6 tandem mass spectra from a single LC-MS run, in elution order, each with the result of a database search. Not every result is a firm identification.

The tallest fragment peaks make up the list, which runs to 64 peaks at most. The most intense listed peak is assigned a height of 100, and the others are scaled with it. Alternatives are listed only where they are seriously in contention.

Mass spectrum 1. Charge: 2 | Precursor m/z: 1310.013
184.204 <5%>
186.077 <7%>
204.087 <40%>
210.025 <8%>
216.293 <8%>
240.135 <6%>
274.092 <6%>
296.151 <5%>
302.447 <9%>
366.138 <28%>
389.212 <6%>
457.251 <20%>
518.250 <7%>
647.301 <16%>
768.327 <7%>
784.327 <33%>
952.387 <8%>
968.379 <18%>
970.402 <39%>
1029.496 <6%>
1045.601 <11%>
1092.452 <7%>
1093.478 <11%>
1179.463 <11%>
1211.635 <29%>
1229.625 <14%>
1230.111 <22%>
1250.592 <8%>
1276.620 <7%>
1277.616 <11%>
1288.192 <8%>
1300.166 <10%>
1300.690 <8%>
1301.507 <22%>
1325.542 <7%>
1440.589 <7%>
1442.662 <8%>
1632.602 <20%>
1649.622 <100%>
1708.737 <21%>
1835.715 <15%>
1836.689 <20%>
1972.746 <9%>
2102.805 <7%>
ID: DTW(ox)VEHWPEEDEC(cam)QDEENQK [very weak, 35%]; alternatively something unlisted [moderate, 65%]
Assigned peaks:
- y_13, 1649.622
- b_7, 970.402
- b_6, 784.327
- p-NH3(2+), 1301.507
- y_13-NH3, 1632.602
- y_5, 647.301
- y_14, 1835.715
- y_9, 1179.463
- b_15, 1972.746
- b_7-H2O, 952.387
- b_10, 1325.542
- b_11, 1440.589
- y_4, 518.250
- y_3, 389.212

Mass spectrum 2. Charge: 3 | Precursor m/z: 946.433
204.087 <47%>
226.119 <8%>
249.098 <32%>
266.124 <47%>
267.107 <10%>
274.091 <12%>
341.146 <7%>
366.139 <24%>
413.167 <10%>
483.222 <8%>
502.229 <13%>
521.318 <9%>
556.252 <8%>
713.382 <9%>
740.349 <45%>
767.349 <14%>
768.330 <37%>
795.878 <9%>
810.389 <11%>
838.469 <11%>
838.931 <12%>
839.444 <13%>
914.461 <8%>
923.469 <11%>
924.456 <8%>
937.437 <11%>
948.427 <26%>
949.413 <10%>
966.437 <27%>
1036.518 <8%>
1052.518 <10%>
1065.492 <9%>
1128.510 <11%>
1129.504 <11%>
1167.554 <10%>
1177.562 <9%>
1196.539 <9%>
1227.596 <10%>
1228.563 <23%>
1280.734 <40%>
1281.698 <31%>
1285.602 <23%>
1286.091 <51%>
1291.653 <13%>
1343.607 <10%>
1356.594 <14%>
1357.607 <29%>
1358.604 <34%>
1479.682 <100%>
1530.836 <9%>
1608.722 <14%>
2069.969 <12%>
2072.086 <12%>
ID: HQ(deam)PQEFPTYVEPTNDEIC(cam)EAFRK picked at isotope +1 [strong, 90%]
Assigned peaks:
- y_12, 1479.682
- y_12(2+), 740.349
- b_6, 768.330
- b_11 13C, 1358.604
- b_2-H2O, 249.098
- b_11, 1357.607
- b_8, 966.437
- b_8-H2O, 948.427
- y_21(2+), 1285.602
- b_10, 1228.563
- y_13, 1608.722
- internal-PQEF, 502.229
- y_6, 810.389
- y_7, 923.469
- b_9, 1129.504
- b_8-NH3, 949.413
- y_9, 1167.554
- b_2, 267.107
- y_8, 1052.518
- y_4, 521.318
- y_13-H2O(2+), 795.878
- b_9-H2O(2+), 556.252
- internal-PQ, 226.119

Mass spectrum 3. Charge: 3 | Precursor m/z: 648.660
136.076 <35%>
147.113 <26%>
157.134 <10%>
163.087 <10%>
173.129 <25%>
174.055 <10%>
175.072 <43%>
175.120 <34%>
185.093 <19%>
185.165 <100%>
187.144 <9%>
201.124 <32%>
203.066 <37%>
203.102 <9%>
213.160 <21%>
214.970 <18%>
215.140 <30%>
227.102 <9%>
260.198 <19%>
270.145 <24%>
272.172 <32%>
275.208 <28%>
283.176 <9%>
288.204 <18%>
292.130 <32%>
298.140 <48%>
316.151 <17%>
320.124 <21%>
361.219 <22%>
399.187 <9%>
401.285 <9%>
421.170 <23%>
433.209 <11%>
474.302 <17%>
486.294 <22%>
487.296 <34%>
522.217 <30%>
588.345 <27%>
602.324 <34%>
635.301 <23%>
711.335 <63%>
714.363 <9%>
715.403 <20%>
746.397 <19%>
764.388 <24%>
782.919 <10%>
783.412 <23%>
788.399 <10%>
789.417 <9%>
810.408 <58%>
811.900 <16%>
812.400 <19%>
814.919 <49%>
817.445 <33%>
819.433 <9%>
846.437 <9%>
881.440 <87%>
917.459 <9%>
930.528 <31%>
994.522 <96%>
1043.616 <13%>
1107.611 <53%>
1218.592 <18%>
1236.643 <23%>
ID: DSITTW(kyn)EILAVSM(ox)SDKK [strong, 85%]; alternatively something unlisted [very weak, 15%]
Assigned peaks:
- y_9, 994.522
- y_8, 881.440
- y_6, 711.335
- y_7, 810.408
- y_10, 1107.611
- y_14(2+), 814.919
- b_3-H2O, 298.140
- a_2, 175.072
- b_2, 203.066
- y_8-CH4SO, 817.445
- y_9-CH4SO, 930.528
- internal-TTW(kyn)E, 522.217
- y_2, 275.208
- y_1, 147.113
- y_13(2+), 764.388
- internal-TW(kyn)E, 421.170
- y_11, 1236.643
- b_3, 316.151
- y_10-CH4SO, 1043.616
- internal-W(kyn)EI, 433.209
- y_14-CH4SO(2+), 782.919
- b_4-H2O, 399.187

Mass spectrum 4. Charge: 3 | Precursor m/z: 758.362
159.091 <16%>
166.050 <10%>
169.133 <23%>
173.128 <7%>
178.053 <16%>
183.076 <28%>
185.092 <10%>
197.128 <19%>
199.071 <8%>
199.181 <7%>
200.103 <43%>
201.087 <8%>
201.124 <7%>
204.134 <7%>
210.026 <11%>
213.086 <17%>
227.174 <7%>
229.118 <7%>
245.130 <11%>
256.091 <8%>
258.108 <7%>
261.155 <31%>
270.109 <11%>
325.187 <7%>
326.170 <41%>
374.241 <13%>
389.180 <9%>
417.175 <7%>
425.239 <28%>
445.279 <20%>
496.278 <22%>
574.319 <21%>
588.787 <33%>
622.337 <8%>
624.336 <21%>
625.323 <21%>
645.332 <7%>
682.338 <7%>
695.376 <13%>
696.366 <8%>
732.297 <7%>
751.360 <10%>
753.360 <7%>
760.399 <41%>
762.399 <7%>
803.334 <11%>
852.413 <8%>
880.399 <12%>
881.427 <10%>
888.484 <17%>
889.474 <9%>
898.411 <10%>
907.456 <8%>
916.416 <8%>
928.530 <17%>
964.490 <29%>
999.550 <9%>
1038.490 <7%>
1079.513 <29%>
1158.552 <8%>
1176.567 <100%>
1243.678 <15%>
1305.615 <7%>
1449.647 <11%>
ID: AQPVQ(deam)VAEGSEPDGFWEALGGK [strong, 90%]
Assigned peaks:
- y_11, 1176.567
- b_2, 200.103
- y_7, 760.399
- internal-PVQ(deam), 326.170
- y_11(2+), 588.787
- y_3, 261.155
- y_9, 964.490
- y_10, 1079.513
- internal-PVQ(deam)V, 425.239
- b_2-NH3, 183.076
- internal-PV-CO, 169.133
- internal-PVQ(deam)VA, 496.278
- y_6, 574.319
- b_6, 624.336
- y_5, 445.279
- internal-PV, 197.128
- internal-PD, 213.086
- imm(W), 159.091
- y_4, 374.241
- b_7, 695.376
- y_14, 1449.647
- internal-PDG, 270.109
- internal-PD-CO, 185.092
- b_9, 881.427
- internal-AE, 201.087
- y_11-H2O, 1158.552
- y_2, 204.134
- internal-VQ(deam), 229.118
- internal-AEG, 258.108
- internal-PDGF, 417.175
- internal-VQ(deam)-CO, 201.124
- internal-QPV, 325.187
- internal-PDGFWE, 732.297
- y_12, 1305.615

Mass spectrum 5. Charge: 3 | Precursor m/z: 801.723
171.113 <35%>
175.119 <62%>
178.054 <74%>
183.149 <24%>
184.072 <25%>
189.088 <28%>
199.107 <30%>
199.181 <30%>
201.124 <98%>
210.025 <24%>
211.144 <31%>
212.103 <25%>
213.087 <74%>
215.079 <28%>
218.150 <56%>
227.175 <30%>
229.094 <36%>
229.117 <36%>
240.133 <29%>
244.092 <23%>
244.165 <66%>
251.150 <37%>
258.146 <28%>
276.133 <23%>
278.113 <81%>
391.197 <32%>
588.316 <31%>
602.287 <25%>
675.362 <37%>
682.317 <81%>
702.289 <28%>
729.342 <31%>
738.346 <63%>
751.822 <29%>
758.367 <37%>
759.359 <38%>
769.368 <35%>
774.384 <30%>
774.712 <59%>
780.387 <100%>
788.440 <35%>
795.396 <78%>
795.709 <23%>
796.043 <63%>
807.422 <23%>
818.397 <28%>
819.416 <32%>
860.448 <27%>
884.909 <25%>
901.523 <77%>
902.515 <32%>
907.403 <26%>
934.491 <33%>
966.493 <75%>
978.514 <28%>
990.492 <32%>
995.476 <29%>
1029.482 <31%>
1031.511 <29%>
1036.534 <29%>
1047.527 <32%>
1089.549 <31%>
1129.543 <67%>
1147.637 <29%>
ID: NNNEKDM(ox)ALTAFVLISLQEAK with a calcium ion in place of two protons (+37.947 Da) (unlocalised) [weak, 40%]; alternatively something unlisted [weak, 60%]
Assigned peaks:
- p-CH4SO(3+), 780.387
- y_2-NH3, 201.124
- y_8, 901.523
- y_17(2+), 966.493
- p-NH3(3+), 796.043
- y_2, 218.150
- y_6, 675.362
- b_2, 229.094
- y_7, 788.440
- y_17-CH4SO(2+), 934.491
- b_13(2+), 751.822
- b_12(2+), 702.289
- p-H2O(3+), 795.709

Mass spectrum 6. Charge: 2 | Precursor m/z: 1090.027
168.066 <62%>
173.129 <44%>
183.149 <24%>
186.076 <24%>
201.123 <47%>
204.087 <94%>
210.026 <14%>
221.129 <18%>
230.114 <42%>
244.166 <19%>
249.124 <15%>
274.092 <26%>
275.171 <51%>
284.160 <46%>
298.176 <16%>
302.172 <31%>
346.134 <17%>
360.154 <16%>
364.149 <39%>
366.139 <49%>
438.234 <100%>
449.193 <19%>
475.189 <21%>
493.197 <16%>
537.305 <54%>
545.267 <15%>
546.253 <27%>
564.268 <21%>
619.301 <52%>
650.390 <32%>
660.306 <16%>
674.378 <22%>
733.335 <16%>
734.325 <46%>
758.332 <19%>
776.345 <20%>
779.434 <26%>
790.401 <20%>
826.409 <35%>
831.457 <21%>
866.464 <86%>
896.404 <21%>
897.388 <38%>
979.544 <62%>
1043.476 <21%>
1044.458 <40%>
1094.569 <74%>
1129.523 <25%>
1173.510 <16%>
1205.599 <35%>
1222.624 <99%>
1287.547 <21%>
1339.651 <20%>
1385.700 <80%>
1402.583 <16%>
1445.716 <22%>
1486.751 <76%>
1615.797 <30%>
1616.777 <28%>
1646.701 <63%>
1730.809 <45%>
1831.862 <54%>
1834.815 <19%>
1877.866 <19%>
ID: SLTFN(deam)ETYQDISELVYGAK [very strong, 99%]
Assigned peaks:
- y_4, 438.234
- y_11, 1222.624
- y_8, 866.464
- y_12, 1385.700
- y_13, 1486.751
- y_10, 1094.569
- y_9, 979.544
- y_5, 537.305
- y_3, 275.171
- b_2, 201.123
- b_3-H2O, 284.160
- y_15, 1730.809
- a_2, 173.129
- internal-TFN(deam), 364.149
- y_11-NH3, 1205.599
- y_6, 650.390
- b_3, 302.172
- y_14, 1615.797
- b_5-H2O, 546.253
- y_7, 779.434
- b_5, 564.268
- b_7-H2O, 776.345
- y_16, 1877.866
- internal-TF-CO, 221.129
- internal-TFN(deam)E, 493.197
- internal-TF, 249.124

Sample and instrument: The sample material stems from Homo sapiens. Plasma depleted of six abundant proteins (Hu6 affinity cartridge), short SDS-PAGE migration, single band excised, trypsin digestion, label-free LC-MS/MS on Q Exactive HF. Experimental condition: material: depleted plasma; time: baseline; treatment: none (pre-treatment); clinical group: axial spondyloarthritis, non-responder. The protease used was trypsin. The experiment used Q Exactive HF as its mass spectrometer.